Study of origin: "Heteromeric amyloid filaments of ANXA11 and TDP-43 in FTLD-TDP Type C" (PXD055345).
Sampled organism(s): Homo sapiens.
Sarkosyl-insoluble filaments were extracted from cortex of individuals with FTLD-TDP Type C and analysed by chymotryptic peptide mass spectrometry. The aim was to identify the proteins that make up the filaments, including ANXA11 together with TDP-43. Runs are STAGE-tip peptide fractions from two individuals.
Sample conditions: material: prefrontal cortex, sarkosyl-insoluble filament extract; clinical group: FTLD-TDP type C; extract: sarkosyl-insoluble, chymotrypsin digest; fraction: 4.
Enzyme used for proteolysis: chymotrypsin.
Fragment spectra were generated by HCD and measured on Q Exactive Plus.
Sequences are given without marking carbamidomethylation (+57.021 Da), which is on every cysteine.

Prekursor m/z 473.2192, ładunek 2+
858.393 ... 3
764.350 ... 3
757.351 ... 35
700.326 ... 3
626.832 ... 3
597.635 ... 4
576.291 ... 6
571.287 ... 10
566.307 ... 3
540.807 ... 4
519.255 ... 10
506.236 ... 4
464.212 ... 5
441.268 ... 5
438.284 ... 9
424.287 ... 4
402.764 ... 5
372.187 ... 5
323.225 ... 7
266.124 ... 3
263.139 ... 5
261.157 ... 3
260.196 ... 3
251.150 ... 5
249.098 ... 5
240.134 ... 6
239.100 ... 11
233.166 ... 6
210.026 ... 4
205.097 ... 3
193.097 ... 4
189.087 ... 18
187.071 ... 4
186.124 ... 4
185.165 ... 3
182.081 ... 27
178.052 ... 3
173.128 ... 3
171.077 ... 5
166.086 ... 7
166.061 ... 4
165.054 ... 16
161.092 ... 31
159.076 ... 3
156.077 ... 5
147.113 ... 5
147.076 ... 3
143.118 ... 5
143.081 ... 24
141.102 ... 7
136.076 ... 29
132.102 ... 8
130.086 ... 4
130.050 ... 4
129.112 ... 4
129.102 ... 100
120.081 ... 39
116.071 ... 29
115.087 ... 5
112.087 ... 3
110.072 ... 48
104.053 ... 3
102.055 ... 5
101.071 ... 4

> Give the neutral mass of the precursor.
Evaluating 2 × (m/z − 1.00728) gives 944.424 Da.

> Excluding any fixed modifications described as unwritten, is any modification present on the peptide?
No, nothing to report.

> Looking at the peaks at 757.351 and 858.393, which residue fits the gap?
The gap comes to 101.042. The residue that fits is threonine (T), residue mass 101.048.

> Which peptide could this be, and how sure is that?
STGEKGFGY, 99%

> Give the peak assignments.
120.081 -> imm. F, 757.351 -> y(7), 161.092 -> a(2), 136.076 -> imm. Y, 182.081 -> y(1), 189.087 -> b(2), 239.100 -> y(2), 571.287 -> y(5), 102.055 -> imm. E, 171.077 -> b(2)-H2O, 464.212 -> precursor-H2O++, 372.187 -> int(GEKG), 700.326 -> y(6), 764.350 -> b(8), 858.393 -> y(8)

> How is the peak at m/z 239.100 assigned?
At m/z 239.100: y(2), corresponding to the last 2 residues (GY), charge 1+.